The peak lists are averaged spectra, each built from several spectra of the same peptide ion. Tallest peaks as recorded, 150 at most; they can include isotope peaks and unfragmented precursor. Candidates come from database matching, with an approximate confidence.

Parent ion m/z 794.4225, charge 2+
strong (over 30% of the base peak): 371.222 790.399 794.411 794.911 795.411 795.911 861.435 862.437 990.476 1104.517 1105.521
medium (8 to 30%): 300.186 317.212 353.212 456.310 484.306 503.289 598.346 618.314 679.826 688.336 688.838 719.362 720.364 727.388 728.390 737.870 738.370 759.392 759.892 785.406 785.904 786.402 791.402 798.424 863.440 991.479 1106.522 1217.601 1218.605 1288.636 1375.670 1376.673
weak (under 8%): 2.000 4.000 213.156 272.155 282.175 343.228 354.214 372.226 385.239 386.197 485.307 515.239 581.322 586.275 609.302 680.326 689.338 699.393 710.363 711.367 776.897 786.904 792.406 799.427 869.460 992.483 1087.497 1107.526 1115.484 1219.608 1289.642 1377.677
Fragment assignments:
794.91 p++ iso1
795.41 p++ iso2
794.41 p++
1104.52 y10+
861.44 y8+
1105.52 y10+ iso1
790.40 y7+
371.22 b4+
795.91 p++ iso3
862.44 y8+ iso1
990.48 y9+
719.36 y6+
484.31 b5+
353.21 b4-H2O+
688.34 y13++
1375.67 y13+
791.40 y7+ iso1
785.90 p-NH3++
1217.60 y11+
727.39 b7+
991.48 y9+ iso1
688.84 y13++ iso1
1376.67 y13+ iso1
503.29 y4+
1106.52 y10+ iso2
786.40 p-NH3++ iso1
1218.61 y11+ iso1
720.36 y6+ iso1
618.31 y5+
456.31 a5+
300.19 b3+
785.41 p-H2O++
798.42 b8+
737.87 y14++
598.35 b6+
863.44 y8+ iso2
1288.64 y12+
728.39 b7+ iso1
679.83 y13-NH3++
317.21 y3+
738.37 y14++ iso1
609.30 y11++
213.16 b2+
372.23 b4+ iso1
485.31 b5+ iso1
786.90 p-NH3++ iso2
710.36 b7-NH3+
343.23 a4+
1377.68 y13+ iso2
354.21 b4-H2O+ iso1
689.34 y13++ iso2
1289.64 y12+ iso1
282.18 b3-H2O+
1219.61 y11+ iso2
792.41 y7+ iso2
680.33 y13-NH3++ iso1
992.48 y9+ iso2
869.46 b9+
1087.50 y10-NH3+
1107.53 y10+ iso3
581.32 b6-NH3+
272.16 internal-SAI
386.20 internal-SAIN
799.43 b8+ iso1
699.39 a7+
711.37 b7-NH3+ iso1
ID: IVSAINEAATDWGLK
Certainty: confident, 99%
Other possibilities: nothing close
Mods: none
Elemental formula: C71H114N18O23
Theoretical neutral mass: 1586.8304 Da
Bonds covered: 12 of 14
Residues the ladder does not order: G13-K15

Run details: The sample was sourced from Zea mays. Dissociation method: CID.